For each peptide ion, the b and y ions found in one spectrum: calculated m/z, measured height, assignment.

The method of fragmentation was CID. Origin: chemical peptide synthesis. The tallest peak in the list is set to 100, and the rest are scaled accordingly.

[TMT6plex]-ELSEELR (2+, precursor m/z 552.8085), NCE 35
175.119 14 y1
288.203 53 y2
359.213 21 b1
417.246 28 y3
472.297 13 b2
546.288 4 y4
559.329 8 b3
633.320 10 y5
688.371 48 b4
746.404 22 y6
817.414 100 b5
930.498 31 b6

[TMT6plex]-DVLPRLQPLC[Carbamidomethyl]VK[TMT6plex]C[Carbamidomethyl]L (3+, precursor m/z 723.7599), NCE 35
345.197 62 b1
405.755 25 b5^2
444.266 42 b2
454.748 8 y5^2
462.297 8 b6^2
526.327 12 b7^2
557.350 100 b3
559.817 12 y7^2
574.853 8 b8^2
631.395 17 b9^2
649.390 54 y3
654.402 4 b4
680.388 50 y9^2
711.410 8 b10^2
748.459 25 y4
760.945 8 b11^2
806.965 33 y11^2
810.503 4 b5
863.507 38 y12^2
908.490 58 y5
913.041 96 y13^2
923.588 8 b6
939.574 8 b12^2
1021.574 17 y6
1051.646 21 b7
1118.626 83 y7
1246.685 8 y8
1261.783 4 b9
1359.769 8 y9
1520.882 4 b11

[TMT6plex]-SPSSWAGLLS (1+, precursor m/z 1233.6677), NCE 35
501.287 3 b3
588.319 7 b4
774.398 19 b5
845.435 27 b6
902.457 34 b7
917.473 8 y9
1015.541 85 b8
1128.625 100 b9

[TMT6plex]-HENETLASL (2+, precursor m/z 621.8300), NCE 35
219.134 7 y2
290.171 5 y3
367.229 2 b1
370.182 3 b4^2
403.255 3 y4
420.706 28 b5^2
477.248 46 b6^2
496.272 2 b2
504.303 7 y5
512.767 94 b7^2
556.283 100 b8^2
610.315 2 b3
739.357 7 b4
840.405 14 b5
876.431 2 y8
953.489 28 b6
1024.526 18 b7

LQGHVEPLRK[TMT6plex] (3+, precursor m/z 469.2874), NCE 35
242.150 7 b2
299.171 2 b3
371.760 17 y4^2
376.276 1 y1
436.230 10 b4
437.743 2 b8^2
485.816 10 y6^2
535.299 2 b5
554.345 10 y7^2
582.856 100 y8^2
646.885 6 y9^2
664.341 4 b6

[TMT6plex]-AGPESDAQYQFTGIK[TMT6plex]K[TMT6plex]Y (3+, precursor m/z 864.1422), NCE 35
301.207 5 b1
358.229 7 b2
448.802 3 y3^2
505.344 4 y4^2
533.855 10 y5^2
539.339 13 y2
584.324 35 b4
657.913 13 y7^2
671.356 6 b5
721.942 11 y8^2
786.383 69 b6
803.474 100 y9^2
867.503 1 y10^2
896.597 25 y3
903.022 79 y11^2
960.535 8 y12^2
985.479 42 b8
1004.051 30 y13^2
1009.681 7 y4
1026.544 11 b15^2
1066.703 26 y5
1068.573 6 y14^2
1117.099 21 y15^2
1145.610 37 y16^2
1148.542 14 b9
1167.750 25 y6
1276.601 10 b10
1314.819 15 y7
1423.669 4 b11
1442.877 5 y8
1524.717 2 b12
1581.738 2 b13
1605.940 5 y9
1694.822 3 b14
1805.036 1 y11

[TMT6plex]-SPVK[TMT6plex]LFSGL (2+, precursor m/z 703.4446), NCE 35
276.155 1 y3
317.202 32 b1
414.255 1 b2
435.794 29 b4^2
492.336 60 b5^2
513.323 5 b3
536.308 2 y5
545.347 11 y8^2
565.871 100 b6^2
609.387 89 b7^2
637.897 44 b8^2
870.581 3 b4
893.566 14 y6
983.665 4 b5
992.634 2 y7
1089.687 78 y8
1130.734 2 b6

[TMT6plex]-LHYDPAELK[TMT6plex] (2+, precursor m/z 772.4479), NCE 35
343.254 7 b1
376.276 10 y1
480.313 10 b2
489.360 11 y2
601.324 6 y8^2
618.402 4 y3
643.377 8 b3
689.440 3 y4
758.403 91 b4
786.492 100 y5
901.519 12 y6
926.493 2 b6
1055.536 9 b7
1064.583 13 y7
1168.620 7 b8
1201.641 16 y8

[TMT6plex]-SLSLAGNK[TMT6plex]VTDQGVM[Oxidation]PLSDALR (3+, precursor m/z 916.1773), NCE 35
359.240 12 y3
615.385 12 b8^2
664.919 12 b9^2
715.443 6 b10^2
771.436 12 y7
772.956 100 b11^2
836.985 12 b12^2
865.496 19 b13^2
872.504 6 b7
988.548 12 b15^2
1194.646 25 b19^2
1202.620 25 y11
1286.706 6 b21^2

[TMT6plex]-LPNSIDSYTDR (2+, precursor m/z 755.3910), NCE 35
343.254 38 b1
554.257 5 y4
584.267 2 y10^2
641.289 100 y5
869.400 75 y7
956.525 10 b7
1070.475 3 y9
1119.588 4 b8
1167.528 96 y10
1220.636 2 b9
1335.663 22 b10

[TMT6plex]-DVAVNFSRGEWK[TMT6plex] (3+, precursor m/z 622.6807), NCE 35
345.197 33 b1
346.202 5 y3^2
374.713 3 y4^2
376.276 24 y1
444.266 17 b2
452.764 3 y5^2
496.280 8 y6^2
515.303 29 b3
559.811 38 b8^2
562.355 63 y2
569.814 10 y7^2
588.322 11 b9^2
614.371 19 b4
652.843 57 b10^2
676.370 13 y9^2
691.398 10 y3
711.888 35 y10^2
728.414 35 b5
745.883 11 b11^2
748.419 52 y4
761.422 100 y11^2
875.482 11 b6
962.514 8 b7
991.552 2 y6

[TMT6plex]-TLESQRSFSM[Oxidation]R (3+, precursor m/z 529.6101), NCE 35
175.119 8 y1
331.218 5 b1
400.198 2 y6^2
409.186 4 y3
444.302 12 b2
464.227 5 y7^2
472.772 24 b6^2
507.743 100 y8^2
516.288 9 b7^2
556.255 8 y4
572.264 6 y9^2
573.345 81 b3
589.822 13 b8^2
628.806 4 y10^2
633.338 21 b9^2
643.287 14 y5
660.377 11 b4
706.856 34 b10^2
788.435 6 b5
799.388 3 y6
927.447 2 y7

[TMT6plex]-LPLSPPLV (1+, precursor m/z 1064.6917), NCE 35
328.223 2 y3
343.254 21 b1
425.276 36 y4
440.307 1 b2
512.308 8 y5
553.391 19 b3
640.423 100 b4
722.445 62 y7
737.476 3 b5
834.529 12 b6
947.613 67 b7